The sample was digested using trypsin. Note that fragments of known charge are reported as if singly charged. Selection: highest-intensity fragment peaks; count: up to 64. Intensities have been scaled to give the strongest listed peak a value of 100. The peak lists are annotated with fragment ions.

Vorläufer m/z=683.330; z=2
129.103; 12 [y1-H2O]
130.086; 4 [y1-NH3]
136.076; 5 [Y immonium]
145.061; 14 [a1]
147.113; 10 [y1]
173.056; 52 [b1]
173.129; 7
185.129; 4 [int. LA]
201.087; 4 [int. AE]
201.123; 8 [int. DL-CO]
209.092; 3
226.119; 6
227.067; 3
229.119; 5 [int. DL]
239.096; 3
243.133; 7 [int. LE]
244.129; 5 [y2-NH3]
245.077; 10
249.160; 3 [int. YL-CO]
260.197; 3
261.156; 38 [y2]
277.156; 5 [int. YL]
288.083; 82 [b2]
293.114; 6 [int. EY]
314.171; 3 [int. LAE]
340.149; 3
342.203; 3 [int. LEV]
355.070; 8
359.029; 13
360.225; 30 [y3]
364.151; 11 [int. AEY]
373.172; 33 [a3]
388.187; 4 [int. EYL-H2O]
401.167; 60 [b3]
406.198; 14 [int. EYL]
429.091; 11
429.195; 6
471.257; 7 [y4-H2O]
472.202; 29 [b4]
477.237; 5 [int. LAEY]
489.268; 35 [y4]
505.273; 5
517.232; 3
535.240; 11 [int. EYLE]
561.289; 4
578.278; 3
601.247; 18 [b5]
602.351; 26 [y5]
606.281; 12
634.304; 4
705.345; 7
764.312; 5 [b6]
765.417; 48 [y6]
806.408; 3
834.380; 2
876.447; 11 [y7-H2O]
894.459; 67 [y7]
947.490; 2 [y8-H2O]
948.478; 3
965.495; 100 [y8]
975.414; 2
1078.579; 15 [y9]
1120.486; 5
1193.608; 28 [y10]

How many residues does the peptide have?
Its length is 11 residues.

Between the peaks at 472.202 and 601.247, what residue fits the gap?
The two peaks differ by 129.045; this matches glutamate (E), residue mass 129.043.

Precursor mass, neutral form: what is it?
From (m/z − 1.00728) × 2 we get 1364.645 Da.

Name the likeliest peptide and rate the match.
(+43.01)-EDLAEYLEVNK, probability 90%

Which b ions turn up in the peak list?
b1, b2, b3, b4, b5 and b6.

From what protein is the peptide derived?
Heat shock protein 83 (LOC113496266, A0A7E5VSK5, Trichoplusia ni), residues 187 to 197.

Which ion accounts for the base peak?
The peak at m/z 965.495 belongs to y8, i.e. the last 8 residues (AEYLEVNK), charge 1+.